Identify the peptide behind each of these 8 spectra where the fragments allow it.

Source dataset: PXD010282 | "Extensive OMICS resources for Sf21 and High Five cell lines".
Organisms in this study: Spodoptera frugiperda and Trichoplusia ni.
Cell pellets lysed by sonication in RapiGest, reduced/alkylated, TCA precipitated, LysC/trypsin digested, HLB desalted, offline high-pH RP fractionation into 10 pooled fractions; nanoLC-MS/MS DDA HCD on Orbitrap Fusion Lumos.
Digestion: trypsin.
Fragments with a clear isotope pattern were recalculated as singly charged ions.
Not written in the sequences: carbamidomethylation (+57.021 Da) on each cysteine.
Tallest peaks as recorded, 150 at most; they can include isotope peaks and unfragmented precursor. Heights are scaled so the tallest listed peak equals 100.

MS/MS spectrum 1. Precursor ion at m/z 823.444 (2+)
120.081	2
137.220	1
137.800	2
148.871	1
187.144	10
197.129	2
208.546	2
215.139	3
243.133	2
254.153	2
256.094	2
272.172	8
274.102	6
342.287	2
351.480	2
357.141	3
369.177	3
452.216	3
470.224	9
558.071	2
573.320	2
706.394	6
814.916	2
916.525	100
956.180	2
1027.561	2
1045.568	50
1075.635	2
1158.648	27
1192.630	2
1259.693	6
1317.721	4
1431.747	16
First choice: LTN(deam)GTIEPLSFTVPR - 90%
Annotation: 272.17 (y(2)); 706.39 (y(6)); 916.53 (y(8)); 1045.57 (y(9)); 1158.65 (y(10)); 1259.69 (y(11)); 1431.75 (y(13)); 215.14 (b(2)); 1027.56 (y(9)-18); 197.13 (b(2)-18); 369.18 (b(4)-18); 470.22 (b(5)-18); 187.14 (a(2)); 243.13 (int. IE); 256.09 (int. TN(deam)G-18); 274.10 (int. TN(deam)G); 120.08 (immonium F)

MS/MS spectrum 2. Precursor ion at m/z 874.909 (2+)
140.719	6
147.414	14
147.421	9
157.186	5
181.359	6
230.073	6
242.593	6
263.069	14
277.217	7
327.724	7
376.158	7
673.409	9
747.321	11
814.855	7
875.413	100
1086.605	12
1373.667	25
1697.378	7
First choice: M(ox)DLN(deam)GDGQIDRQELK - 60%
Annotation: 673.41 (y(5)); 1086.61 (y(9)); 1373.67 (y(12)); 263.07 (b(2)); 376.16 (b(3))

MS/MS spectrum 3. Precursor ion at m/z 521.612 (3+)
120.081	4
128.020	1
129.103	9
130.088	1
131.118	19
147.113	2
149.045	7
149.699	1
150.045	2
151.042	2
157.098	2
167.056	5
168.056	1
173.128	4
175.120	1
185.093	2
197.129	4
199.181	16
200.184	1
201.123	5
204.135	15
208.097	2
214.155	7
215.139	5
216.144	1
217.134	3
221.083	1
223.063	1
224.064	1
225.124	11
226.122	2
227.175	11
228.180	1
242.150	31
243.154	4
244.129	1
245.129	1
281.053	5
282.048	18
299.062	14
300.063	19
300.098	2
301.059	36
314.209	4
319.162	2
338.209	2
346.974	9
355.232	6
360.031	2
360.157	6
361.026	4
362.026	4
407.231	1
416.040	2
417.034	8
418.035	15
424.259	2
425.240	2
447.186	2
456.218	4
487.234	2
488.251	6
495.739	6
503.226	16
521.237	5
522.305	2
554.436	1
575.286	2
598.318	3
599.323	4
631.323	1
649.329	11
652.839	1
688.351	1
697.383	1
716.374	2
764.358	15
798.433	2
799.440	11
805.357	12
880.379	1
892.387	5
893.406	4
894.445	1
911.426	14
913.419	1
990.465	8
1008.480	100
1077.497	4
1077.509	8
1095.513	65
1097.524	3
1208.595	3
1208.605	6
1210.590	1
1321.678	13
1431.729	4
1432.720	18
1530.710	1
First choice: LQLLSPFDKW(ox)DGK - 75%
Annotation: 147.11 (y(1)); 204.14 (y(2)); 319.16 (y(3)); 649.33 (y(5)); 764.36 (y(6)); 911.43 (y(7)); 456.22 (y(7)^2+); 1008.48 (y(8)); 1095.51 (y(9)); 1208.60 (y(10)); 1321.68 (y(11)); 242.15 (b(2)); 355.23 (b(3)); 129.10 (y(1)-18); 130.09 (y(1)-17); 503.23 (y(4)-18); 631.32 (y(5)-18); 990.47 (y(8)-18); 495.74 (y(8)-18^2+); 1077.50 (y(9)-18); 1431.73 (y(12)-18); 1432.72 (y(12)-17); 716.37 (y(12)-18^2+); 225.12 (b(2)-17); 338.21 (b(3)-17); 214.16 (a(2)); 157.10 (int. SP-28); 173.13 (int. LS-28); 185.09 (int. SP); 199.18 (int. LL-28); 201.12 (int. LS); 217.13 (int. PF-28); 227.18 (int. LL); 244.13 (int. DK); 245.13 (int. PF); 314.21 (int. LLS); 360.16 (int. PFD); 447.19 (int. SPFD); 488.25 (int. PFDK); 805.36 (int. PFDKW(ox)D); 120.08 (immonium F); 200.18 (int. LL-28 isotope); 228.18 (int. LL isotope); 243.15 (b(2) isotope)

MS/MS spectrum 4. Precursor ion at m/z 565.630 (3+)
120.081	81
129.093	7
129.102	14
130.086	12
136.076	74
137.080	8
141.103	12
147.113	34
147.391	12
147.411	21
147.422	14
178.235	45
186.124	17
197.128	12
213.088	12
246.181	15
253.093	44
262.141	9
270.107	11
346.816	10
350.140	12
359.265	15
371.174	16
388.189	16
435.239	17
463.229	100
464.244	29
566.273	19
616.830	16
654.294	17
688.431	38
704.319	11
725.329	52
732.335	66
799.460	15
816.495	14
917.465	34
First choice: HDPLPN(deam)GFQDLTIVK - 90%
Annotation: 147.11 (y(1)); 246.18 (y(2)); 359.27 (y(3)); 688.43 (y(6)); 816.50 (y(7)); 616.83 (y(11)^2+); 253.09 (b(2)); 350.14 (b(3)); 463.23 (b(4)); 732.34 (b(7)); 129.10 (y(1)-18); 130.09 (y(1)-17); 799.46 (y(7)-17); 213.09 (int. DP); 270.11 (int. PN(deam)G); 120.08 (immonium F)

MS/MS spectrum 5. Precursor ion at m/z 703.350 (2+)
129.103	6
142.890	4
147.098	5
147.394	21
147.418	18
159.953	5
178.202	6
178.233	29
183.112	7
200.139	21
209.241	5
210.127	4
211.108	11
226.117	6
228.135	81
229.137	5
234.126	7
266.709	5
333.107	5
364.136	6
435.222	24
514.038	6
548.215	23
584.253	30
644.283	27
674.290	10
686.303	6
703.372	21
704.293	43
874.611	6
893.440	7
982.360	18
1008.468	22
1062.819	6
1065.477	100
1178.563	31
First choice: LNIGN(deam)SNTGVSSNK - 85%
Annotation: 435.22 (y(4)); 893.44 (y(9)); 1008.47 (y(10)); 1065.48 (y(11)); 1178.56 (y(12)); 228.14 (b(2)); 129.10 (y(1)-18); 210.13 (b(2)-18); 211.11 (b(2)-17); 200.14 (a(2)); 229.14 (b(2) isotope)

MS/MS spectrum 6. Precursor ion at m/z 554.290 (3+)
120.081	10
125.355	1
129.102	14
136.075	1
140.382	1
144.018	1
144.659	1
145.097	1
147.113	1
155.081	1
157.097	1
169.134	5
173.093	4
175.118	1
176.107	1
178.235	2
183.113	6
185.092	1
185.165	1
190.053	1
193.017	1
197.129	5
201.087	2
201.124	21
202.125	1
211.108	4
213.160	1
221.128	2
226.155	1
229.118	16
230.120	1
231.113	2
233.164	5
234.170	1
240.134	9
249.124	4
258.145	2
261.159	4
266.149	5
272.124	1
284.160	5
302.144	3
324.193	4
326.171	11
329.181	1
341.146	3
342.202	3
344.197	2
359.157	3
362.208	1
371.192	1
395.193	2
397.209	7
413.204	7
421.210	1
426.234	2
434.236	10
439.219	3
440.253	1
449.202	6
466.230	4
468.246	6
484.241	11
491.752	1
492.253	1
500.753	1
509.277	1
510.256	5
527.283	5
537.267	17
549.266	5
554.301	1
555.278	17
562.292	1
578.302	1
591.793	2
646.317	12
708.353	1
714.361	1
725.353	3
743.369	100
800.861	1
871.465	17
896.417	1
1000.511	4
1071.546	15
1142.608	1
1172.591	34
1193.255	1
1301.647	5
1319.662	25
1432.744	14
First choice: EVIFTAEKPPN(deam)SATR - 99%
Annotation: 175.12 (y(1)); 434.24 (y(4)); 549.27 (y(5)); 646.32 (y(6)); 743.37 (y(7)); 871.47 (y(8)); 1000.51 (y(9)); 500.75 (y(9)^2+); 1071.55 (y(10)); 1172.59 (y(11)); 1319.66 (y(12)); 1432.74 (y(13)); 229.12 (b(2)); 342.20 (b(3)); 725.35 (y(7)-18); 491.75 (y(9)-18^2+); 1301.65 (y(12)-18); 211.11 (b(2)-18); 324.19 (b(3)-18); 201.12 (a(2)); 145.10 (int. TA-28); 155.08 (int. TA-18); 173.09 (int. TA); 185.17 (int. VI-28); 201.09 (int. AE); 213.16 (int. VI); 221.13 (int. FT-28); 226.16 (int. KP); 231.11 (int. FT-18); 233.16 (int. IF-28); 240.13 (int. EK-18); 249.12 (int. FT); 258.15 (int. EK); 261.16 (int. IF); 329.18 (int. AEK); 344.20 (int. IFT-18); 362.21 (int. IFT); 426.23 (int. AEKP); 449.20 (int. FTAE); 120.08 (immonium F); 202.13 (a(2) isotope); 230.12 (b(2) isotope); 234.17 (int. IF-28 isotope)

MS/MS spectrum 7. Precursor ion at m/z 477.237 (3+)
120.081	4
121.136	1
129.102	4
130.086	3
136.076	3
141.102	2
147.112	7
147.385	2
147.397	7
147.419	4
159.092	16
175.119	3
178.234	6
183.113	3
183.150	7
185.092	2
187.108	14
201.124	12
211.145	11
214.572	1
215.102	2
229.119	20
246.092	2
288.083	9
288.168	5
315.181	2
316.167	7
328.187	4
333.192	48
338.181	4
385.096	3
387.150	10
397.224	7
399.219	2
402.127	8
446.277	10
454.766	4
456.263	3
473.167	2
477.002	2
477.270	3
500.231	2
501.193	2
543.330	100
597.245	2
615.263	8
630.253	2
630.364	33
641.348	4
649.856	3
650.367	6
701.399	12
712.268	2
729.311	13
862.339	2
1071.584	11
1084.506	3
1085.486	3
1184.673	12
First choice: IDVN(deam)GDNASPLWK - 95%
Annotation: 147.11 (y(1)); 333.19 (y(2)); 446.28 (y(3)); 543.33 (y(4)); 630.36 (y(5)); 701.40 (y(6)); 229.12 (b(2)); 328.19 (b(3)); 500.23 (b(5)); 615.26 (b(6)); 729.31 (b(7)); 129.10 (y(1)-18); 130.09 (y(1)-17); 315.18 (y(2)-18); 316.17 (y(2)-17); 399.22 (y(7)-18^2+); 1084.51 (y(10)-18); 1085.49 (y(10)-17); 201.12 (a(2)); 183.15 (int. PL-28); 185.09 (int. SP); 187.11 (int. DV-28); 211.15 (int. PL); 215.10 (int. DV); 288.08 (int. N(deam)GD); 387.15 (int. DVN(deam)G); 397.22 (int. PLW); 402.13 (int. N(deam)GDN); 159.09 (immonium W)

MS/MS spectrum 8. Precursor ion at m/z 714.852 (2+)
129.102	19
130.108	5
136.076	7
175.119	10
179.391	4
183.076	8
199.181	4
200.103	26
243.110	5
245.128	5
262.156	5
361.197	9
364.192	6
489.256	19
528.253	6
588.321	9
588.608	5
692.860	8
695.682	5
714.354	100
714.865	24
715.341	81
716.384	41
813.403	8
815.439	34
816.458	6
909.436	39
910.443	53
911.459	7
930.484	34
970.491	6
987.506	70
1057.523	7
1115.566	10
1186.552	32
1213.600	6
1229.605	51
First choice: AQNQGN(deam)VQVQWR - 98%
Annotation: 175.12 (y(1)); 361.20 (y(2)); 489.26 (y(3)); 588.32 (y(4)); 815.44 (y(6)); 930.48 (y(7)); 987.51 (y(8)); 1115.57 (y(9)); 1229.61 (y(10)); 200.10 (b(2)); 970.49 (y(8)-17); 183.08 (b(2)-17); 243.11 (int. QN)